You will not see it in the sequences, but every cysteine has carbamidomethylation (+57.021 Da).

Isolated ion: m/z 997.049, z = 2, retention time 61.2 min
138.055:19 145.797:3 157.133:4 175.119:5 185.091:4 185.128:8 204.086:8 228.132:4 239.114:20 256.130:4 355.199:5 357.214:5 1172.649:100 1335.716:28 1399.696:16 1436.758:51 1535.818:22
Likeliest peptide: AIATTVTYPMQTVQSILR
Probability: 0.90
Modifications: none
Formula: C88H149N23O27S
Explained intensity: 74%
Bond coverage: 7 of 17
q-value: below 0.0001
Observed mass: 1992.083 Da
Order not shown by the fragments: A1-I2, A3-T4, P9-L17
Marked peaks:
175.119 y1+
1172.649 y10+
1335.716 y11+
1436.758 y12+
1535.818 y13+
185.128 b2+
357.214 b4+
157.133 a2+
228.132 internal VQ

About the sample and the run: Organism: Mus musculus. The study asks how glucose availability shapes the cargo of extracellular vesicles released by gastric cancer cells. GAN-KP mouse gastric cancer cells were cultured in normal glucose, high glucose or long-term high glucose (a model of chronic diabetes), and EVs from the conditioned media were profiled by proteomics and transcriptomics. The sample: strain: GAN-KP gastric cancer cells; material: extracellular vesicles from conditioned medium. Digestion protease: trypsin. Mass spectrometer: Q Exactive.